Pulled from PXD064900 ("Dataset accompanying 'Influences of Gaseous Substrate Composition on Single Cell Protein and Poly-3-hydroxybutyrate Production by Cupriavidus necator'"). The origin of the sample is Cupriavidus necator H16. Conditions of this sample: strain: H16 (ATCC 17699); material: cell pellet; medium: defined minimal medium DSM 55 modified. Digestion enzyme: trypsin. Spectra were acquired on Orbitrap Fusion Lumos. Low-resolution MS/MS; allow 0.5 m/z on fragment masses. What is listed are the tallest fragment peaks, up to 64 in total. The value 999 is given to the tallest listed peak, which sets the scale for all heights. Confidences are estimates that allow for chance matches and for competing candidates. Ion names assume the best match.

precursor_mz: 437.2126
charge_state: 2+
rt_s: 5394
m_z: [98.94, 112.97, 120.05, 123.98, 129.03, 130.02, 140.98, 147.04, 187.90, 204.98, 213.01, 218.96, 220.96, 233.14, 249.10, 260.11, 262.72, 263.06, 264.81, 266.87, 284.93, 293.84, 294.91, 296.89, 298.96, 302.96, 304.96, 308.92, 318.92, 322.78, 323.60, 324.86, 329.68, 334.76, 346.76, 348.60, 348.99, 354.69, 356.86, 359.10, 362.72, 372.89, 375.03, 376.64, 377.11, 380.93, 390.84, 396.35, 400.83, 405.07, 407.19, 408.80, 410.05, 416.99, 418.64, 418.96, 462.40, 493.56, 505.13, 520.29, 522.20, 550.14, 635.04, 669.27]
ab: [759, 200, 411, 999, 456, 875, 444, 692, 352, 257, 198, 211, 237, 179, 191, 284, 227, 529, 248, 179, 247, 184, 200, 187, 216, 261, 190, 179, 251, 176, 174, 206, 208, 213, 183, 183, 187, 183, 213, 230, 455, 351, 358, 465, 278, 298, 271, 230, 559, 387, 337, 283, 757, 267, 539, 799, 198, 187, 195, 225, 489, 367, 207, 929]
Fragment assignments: Imm-F (120.05); y1-H2O (129.03); y1 (147.04); b2 (204.98); y2 (260.11); y3 (407.19); y6++ (408.80); y4 (522.20); y5 (669.27)
Suggested sequence: GM(ox)FDFIK (0.99)
Chemical formula: C41H60N8O11S; Calculated monoisotopic mass: 872.4102 Da; Precursor error: +0.5 ppm; Matched intensity: 19%; Precursor neutral mass: 872.411 Da; Residues whose order the peaks leave open: none